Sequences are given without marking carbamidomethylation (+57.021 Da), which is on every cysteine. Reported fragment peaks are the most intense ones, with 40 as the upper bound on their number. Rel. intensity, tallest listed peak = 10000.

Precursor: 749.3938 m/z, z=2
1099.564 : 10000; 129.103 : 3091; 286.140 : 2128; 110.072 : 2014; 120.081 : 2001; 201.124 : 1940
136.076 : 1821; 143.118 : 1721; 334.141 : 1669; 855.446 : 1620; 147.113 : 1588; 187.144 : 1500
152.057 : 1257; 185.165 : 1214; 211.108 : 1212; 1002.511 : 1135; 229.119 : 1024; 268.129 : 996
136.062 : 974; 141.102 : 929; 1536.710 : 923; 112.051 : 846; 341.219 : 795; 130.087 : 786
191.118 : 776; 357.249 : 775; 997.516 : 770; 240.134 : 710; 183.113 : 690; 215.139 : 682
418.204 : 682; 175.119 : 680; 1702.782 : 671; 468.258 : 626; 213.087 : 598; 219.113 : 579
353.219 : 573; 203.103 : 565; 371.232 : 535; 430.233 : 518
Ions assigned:
- y1 +K, 147.11
- y3 +PI, 357.25
- b3 +LVQ, 341.22
- y1-H2O, 129.10
- y1-NH3, 130.09
- a2, 185.17
- immonium H, 110.07
- immonium Y, 136.08
Candidate: LVQAQYWHDPIK, probability 65%
Measured neutral mass: 1496.773 Da

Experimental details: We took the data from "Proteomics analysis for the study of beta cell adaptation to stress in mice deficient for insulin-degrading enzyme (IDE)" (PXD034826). In terms of species, the sample is from Mus musculus. Sample conditions: strain: NOD; material: pancreatic islets. Proteins were proteolysed with trypsin. For these measurements the instrument was timsTOF. Charge deconvolution was applied to those fragments whose charge was readable.